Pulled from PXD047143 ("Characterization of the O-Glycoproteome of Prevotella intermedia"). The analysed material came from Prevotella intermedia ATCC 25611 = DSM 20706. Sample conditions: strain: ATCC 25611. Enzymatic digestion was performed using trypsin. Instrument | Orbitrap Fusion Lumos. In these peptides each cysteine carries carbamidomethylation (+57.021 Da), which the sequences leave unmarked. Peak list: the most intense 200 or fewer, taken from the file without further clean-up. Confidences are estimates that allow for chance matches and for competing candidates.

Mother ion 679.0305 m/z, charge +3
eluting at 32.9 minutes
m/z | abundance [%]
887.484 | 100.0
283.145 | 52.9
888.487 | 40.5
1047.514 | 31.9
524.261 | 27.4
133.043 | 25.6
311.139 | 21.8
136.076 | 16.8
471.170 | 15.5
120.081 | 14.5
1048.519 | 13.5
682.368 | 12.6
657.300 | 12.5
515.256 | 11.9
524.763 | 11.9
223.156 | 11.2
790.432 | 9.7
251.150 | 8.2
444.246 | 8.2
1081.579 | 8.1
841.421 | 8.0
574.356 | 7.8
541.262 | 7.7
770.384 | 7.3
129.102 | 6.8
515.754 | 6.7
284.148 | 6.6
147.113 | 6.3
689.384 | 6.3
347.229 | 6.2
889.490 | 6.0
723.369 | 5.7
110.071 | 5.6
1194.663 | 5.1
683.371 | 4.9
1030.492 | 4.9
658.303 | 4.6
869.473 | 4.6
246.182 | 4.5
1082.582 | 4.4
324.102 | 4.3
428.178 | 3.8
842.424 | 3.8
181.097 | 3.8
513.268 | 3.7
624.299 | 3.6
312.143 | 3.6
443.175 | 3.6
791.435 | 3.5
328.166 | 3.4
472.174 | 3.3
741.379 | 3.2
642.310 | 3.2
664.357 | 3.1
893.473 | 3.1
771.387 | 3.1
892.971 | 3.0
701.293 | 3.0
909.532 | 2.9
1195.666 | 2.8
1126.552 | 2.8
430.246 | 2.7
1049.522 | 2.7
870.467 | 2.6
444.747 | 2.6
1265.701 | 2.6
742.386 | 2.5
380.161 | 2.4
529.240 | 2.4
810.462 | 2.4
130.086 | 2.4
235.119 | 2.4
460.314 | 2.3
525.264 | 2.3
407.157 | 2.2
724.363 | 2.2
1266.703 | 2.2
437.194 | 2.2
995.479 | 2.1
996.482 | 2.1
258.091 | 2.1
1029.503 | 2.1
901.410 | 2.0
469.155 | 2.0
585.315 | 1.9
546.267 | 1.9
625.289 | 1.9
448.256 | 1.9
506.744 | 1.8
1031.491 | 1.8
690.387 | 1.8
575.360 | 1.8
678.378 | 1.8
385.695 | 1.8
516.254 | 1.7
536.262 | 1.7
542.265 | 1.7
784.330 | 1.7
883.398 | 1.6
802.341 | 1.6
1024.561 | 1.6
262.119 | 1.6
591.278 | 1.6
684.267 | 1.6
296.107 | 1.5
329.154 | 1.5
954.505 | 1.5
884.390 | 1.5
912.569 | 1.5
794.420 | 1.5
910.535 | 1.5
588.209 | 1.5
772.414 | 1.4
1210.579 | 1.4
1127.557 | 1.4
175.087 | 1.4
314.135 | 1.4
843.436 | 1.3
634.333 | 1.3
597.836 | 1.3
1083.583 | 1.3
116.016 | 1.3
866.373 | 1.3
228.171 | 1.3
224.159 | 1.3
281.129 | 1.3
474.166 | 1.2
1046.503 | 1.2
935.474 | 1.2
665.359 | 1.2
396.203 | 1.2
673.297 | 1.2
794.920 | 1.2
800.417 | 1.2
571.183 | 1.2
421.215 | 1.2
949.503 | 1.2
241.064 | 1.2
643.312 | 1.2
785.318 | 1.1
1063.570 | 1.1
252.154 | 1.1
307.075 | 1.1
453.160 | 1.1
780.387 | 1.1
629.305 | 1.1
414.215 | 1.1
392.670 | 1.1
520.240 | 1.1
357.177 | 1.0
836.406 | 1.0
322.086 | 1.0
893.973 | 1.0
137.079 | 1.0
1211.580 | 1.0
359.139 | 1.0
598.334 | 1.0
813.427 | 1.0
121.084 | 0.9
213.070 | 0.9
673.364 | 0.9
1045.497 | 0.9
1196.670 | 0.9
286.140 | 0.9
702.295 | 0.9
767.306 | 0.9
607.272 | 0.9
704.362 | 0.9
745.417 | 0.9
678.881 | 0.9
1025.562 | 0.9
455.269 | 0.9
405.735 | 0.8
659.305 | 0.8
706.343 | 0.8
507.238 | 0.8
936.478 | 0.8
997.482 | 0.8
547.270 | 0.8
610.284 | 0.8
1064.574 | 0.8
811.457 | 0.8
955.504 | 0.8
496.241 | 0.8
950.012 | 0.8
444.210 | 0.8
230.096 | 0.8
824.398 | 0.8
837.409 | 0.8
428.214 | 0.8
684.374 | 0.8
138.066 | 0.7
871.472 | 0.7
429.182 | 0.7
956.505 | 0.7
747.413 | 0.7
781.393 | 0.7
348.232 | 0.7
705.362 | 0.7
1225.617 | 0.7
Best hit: HIYDQLALGDVKPHW[+15.9949]VK (probable)
Chemical formula: C95H143N25O25 | Calculated monoisotopic mass: 2034.0687 Da | Share of listed intensity explained: 26% | Backbone bonds with an ion: 15 of 16 | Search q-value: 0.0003
Peak annotations: {"110.071": "imm H", "129.102": "y1-18", "130.086": "y1-17", "136.076": "imm Y", "137.079": "imm Y 13C", "147.113": "y1", "223.156": "a2", "224.159": "a2 13C", "228.171": "y2-18", "246.182": "y2", "251.150": "b2", "252.154": "b2 13C", "286.140": "int(LGD)", "329.154": "b5^2", "357.177": "int(DQL)", "385.695": "b6^2", "396.203": "b3-18", "405.735": "y6^2", "407.157": "int(YDQ)", "414.215": "b3", "421.215": "b7^2", "428.214": "int(DQLA)", "430.246": "y3-18", "437.194": "int(PHW[+15.9949])", "448.256": "y3", "455.269": "y7^2", "520.240": "int(IYDQ)", "529.240": "b4", "536.262": "int(PHW[+15.9949]V)", "585.315": "y4", "597.836": "y10^2", "598.334": "y10^2 13C", "629.305": "a5", "657.300": "b5", "658.303": "b5 13C", "659.305": "b5 13C2", "682.368": "y5", "683.371": "y5 13C", "684.374": "y5 13C2", "742.386": "a6", "745.417": "y13-17^2", "770.384": "b6", "771.387": "b6 13C", "794.420": "b14^2", "794.920": "b14^2 13C", "810.462": "y6", "813.427": "a7", "824.398": "b7-17", "841.421": "b7", "842.424": "b7 13C", "892.971": "y15^2", "893.473": "y15^2 13C", "893.973": "y15^2 13C2", "909.532": "y7", "910.535": "y7 13C", "954.505": "b8", "955.504": "b8 13C", "956.505": "b8 13C2", "1024.561": "y8", "1025.562": "y8 13C", "1063.570": "y9-18", "1064.574": "y9-18 13C", "1081.579": "y9", "1082.582": "y9 13C", "1083.583": "y9 13C2", "1126.552": "b10", "1127.557": "b10 13C", "1194.663": "y10", "1195.666": "y10 13C", "1196.670": "y10 13C2", "1225.617": "b11", "1265.701": "y11", "1266.703": "y11 13C"}